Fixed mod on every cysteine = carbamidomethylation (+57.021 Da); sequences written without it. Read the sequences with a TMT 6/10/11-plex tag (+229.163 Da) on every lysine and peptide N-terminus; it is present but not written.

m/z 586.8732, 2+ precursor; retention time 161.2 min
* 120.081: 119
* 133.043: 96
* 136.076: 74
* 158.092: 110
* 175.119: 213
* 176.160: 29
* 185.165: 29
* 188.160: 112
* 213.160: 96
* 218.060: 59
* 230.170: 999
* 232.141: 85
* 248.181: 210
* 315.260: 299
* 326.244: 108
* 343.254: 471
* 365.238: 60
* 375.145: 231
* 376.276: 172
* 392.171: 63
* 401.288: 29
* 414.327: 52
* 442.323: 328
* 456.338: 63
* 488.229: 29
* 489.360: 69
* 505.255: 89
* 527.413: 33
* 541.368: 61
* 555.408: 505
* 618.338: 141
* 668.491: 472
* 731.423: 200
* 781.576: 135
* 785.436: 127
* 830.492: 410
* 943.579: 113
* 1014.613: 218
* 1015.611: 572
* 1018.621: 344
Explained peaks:
ion	m/z
y1	175.12
y2	232.14
y3	392.17
y4	505.26
y5	618.34
y6	731.42
y7	830.49
b1	343.25
b2	442.32
b3	555.41
b4	668.49
b5	781.58
y1-NH3	158.09
y3-NH3	375.15
y4-NH3	488.23
a1	315.26
a2	414.33
a3	527.41
VI-CO internal	185.17
VI internal	213.16
CG internal	218.06
VIL internal	326.24
immonium C(cam)	133.04
tag ion	230.17
Sequence: IVILLCGR
P(correct): 0.99
Modified residues: only the fixed ones; Molecular formula: C50[13C]4H98N13[15N]O12S; Precursor mass error: +0.4 ppm; Explained intensity: 69%; Cleavages seen: 7 of 7; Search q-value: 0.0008; Source protein: Serine/threonine-protein kinase MRCK beta (CDC42BPB, Q9Y5S2); Protein positions: 1292-1299; Species: Homo sapiens; Residues whose order the peaks leave open: none

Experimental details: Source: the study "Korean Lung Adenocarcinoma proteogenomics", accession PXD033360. The origin of the sample is Homo sapiens. Cleaved with trypsin. Mass spectrometer Q Exactive, fragmentation HCD.